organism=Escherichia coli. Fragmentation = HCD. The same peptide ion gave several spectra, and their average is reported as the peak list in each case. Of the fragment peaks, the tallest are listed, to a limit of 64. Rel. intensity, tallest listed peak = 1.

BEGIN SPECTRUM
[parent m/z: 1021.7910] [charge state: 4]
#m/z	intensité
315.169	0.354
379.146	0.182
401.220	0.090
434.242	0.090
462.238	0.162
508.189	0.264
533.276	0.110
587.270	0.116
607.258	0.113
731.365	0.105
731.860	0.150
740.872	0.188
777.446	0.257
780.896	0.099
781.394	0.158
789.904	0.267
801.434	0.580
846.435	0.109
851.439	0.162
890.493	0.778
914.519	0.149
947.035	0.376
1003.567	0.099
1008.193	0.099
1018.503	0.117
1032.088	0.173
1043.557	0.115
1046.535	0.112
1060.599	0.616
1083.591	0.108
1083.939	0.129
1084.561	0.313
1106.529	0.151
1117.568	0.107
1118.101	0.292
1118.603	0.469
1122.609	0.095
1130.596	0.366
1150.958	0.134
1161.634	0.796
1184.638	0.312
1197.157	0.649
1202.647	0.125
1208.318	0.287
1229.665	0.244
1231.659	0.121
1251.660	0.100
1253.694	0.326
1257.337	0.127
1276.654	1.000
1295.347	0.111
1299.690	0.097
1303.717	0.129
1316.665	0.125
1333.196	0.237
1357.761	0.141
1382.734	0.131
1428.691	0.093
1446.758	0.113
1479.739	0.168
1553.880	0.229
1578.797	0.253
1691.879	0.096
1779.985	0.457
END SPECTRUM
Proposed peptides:
#1 SLNFATSDNRPLYVIASDGGLLPEPVKVSELPVLMGER (confidence 99%)
Elemental formula: C182H295N47O57S; Calculated monoisotopic mass: 4083.1351 Da; Matched intensity: 72%; Bonds covered: 25 of 37; Protein match: Multicopper oxidase CueO (cueO, P36649); Position in protein: 243-280; Organism: Escherichia coli; Order not shown by the fragments: S1-L2, S7-D8, N9-R10, P11-L12, P23-E24, P25-V26, P32-R38
Fragment assignments:
- 315.17: b(3)
- 401.22: y(7)++
- 434.24: a(4)
- 462.24: b(4)
- 533.28: b(5)
- 731.37: b(13)-H2O++
- 731.86: b(13)-NH3++
- 777.45: y(14)++
- 780.90: b(14)-H2O++
- 781.39: b(14)-NH3++
- 789.90: b(14)++
- 801.43: y(7)
- 890.49: y(16)++
- 914.52: y(8)
- 947.04: y(17)++
- 1003.57: y(18)++
- 1032.09: y(19)++
- 1043.56: y(9)
- 1060.60: y(20)++
- 1083.59: y(30)+++
- 1083.94: y(30)+++ isotope
- 1106.53: b(10)
- 1118.10: y(21)++
- 1118.60: y(21)++ isotope
- 1130.60: y(10)
- 1150.96: y(32)+++
- 1161.63: y(22)++
- 1184.64: y(33)+++
- 1197.16: y(23)++
- 1208.32: y(34)+++
- 1229.67: y(11)
- 1253.69: y(24)++
- 1257.34: y(35)+++
- 1295.35: y(36)+++
- 1316.67: b(12)
- 1357.76: y(12)
- 1479.74: b(13)
- 1553.88: y(14)
- 1578.80: b(14)
- 1691.88: b(15)
- 1779.99: y(16)